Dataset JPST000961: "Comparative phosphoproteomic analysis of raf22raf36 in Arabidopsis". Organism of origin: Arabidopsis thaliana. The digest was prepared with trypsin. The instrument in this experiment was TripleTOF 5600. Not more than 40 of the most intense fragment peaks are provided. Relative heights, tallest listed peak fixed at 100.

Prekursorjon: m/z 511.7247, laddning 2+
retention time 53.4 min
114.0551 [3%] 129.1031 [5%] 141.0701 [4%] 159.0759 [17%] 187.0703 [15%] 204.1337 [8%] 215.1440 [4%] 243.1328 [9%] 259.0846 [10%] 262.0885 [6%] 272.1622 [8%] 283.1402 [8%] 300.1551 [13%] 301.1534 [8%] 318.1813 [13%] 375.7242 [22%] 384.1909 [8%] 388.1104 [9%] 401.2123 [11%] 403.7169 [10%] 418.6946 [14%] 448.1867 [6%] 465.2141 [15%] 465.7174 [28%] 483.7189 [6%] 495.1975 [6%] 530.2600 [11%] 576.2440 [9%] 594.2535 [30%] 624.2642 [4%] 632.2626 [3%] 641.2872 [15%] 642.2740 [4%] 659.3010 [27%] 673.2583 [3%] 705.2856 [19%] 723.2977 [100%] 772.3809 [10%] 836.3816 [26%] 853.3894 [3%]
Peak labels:
204.1337 y2
318.1813 y3
465.2141 y4
594.2535 y5
723.2977 y6
836.3816 y7
418.6946 y7(2+)
187.0703 b2
300.1551 b3
705.2856 b6
129.1031 y1-H2O
301.1534 y3-NH3
401.2123 y4-CH4SO
448.1867 y4-NH3
530.2600 y5-CH4SO
576.2440 y5-H2O
659.3010 y6-CH4SO
772.3809 y7-CH4SO
159.0759 a2
272.1622 a3
243.1328 internal IE
Peptide call: DAIEEM(ox)NGK
Conf.: 99%
Modified residues: oxidation on M6; Calculated monoisotopic mass: 1021.4386 Da; Error: -3.7 ppm; Matched intensity: 70%; Bonds covered: 6 of 8